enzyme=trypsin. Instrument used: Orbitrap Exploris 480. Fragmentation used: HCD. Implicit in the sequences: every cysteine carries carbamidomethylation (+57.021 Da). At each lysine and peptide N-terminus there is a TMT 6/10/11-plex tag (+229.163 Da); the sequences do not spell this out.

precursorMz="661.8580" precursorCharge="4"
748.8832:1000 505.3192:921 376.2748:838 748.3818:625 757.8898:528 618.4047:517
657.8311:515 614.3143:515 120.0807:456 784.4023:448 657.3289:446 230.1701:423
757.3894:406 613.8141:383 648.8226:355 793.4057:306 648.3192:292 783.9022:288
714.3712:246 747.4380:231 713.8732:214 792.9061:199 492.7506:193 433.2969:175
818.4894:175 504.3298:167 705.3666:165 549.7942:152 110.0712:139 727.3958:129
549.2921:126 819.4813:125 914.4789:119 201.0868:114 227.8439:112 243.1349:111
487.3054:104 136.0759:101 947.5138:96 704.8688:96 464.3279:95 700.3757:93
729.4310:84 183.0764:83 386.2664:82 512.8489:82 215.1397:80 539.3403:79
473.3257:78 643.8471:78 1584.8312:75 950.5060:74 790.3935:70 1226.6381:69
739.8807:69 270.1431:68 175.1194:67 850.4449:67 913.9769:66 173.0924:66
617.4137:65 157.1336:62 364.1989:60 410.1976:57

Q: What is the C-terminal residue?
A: K, lysine.

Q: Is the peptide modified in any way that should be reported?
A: No modifications to list.

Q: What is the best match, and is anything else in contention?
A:
- RPEDQELESLSAIEAELEK - 0.99

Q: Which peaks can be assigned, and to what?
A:
b11-NH3++	748.88
y2+	505.32
y1+	376.27
b11-H2O++	748.38
b11++ 13C	757.89
y3+	618.40
b9++ 13C	657.83
b8++ 13C	614.31
b12-NH3++	784.40
b9++	657.33
whole tag	230.17
b11++	757.39
b8++	613.81
b9-NH3++	648.82
b12++ 13C	793.41
b9-H2O++	648.32
b12-H2O++	783.90
b10++ 13C	714.37
y4+	747.44
b10++	713.87
b12++	792.91
b6++	492.75
y5+	818.49
b10-NH3++	705.37
b7++ 13C	549.79
b4+	727.40
b7++	549.29
b14++ 13C	914.48
int(EA)	201.09
int(EL)	243.13
y2-H2O+	487.31
y6+	947.51
b10-H2O++	704.87
y4-H2O+	729.43
int(EA-H2O)	183.08
b1+	386.27
int(EL-CO)	215.14
b12+	1584.83
y15-H2O++	950.51
b8+	1226.64
b14++	913.98
int(EA-CO)	173.09
b4++	364.20

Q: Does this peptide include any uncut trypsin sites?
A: No missed sites.